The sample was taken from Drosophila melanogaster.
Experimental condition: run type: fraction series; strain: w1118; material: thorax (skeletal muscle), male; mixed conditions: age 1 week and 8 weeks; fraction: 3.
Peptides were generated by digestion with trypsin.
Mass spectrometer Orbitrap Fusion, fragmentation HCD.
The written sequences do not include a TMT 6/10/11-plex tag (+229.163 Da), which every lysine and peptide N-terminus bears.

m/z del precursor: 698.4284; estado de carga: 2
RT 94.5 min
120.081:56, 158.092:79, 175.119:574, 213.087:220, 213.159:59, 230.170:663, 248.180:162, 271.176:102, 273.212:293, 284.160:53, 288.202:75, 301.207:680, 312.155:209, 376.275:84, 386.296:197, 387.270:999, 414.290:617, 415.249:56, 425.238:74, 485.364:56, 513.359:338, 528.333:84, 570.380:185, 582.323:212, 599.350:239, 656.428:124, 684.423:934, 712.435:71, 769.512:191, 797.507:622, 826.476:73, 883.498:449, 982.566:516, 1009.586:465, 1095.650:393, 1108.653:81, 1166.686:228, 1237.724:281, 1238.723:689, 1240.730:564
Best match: AIVGNIPDVLR - firm, 99%
Modified residues: only the fixed ones
Calculated mass: 1394.8448 Da
Precursor mass error: -1.9 ppm
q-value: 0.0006
Neutral mass: 1394.842 Da
Order not fixed by the main ion series: P7-D8
Ions assigned: 175.119 y1 +R | 288.202 y2 +L | 387.270 y3 +V | 599.350 y5 +PD | 712.435 y6 +I | 826.476 y7 +N | 883.498 y8 +G | 982.566 y9 +V | 1095.650 y10 +I | 301.207 b1 +A | 414.290 b2 +I | 513.359 b3 +V | 570.380 b4 +G | 684.423 b5 +N | 797.507 b6 +I | 1009.586 b8 +PD | 1108.653 b9 +V | 158.092 y1-17 | 271.176 y2-17 | 582.323 y5-17 | 273.212 a1 | 386.296 a2 | 485.364 a3 | 656.428 a5 | 769.512 a6 | 213.087 internal PD | 213.159 internal IV | 312.155 internal PDV | 425.238 internal IPDV | 230.170 whole tag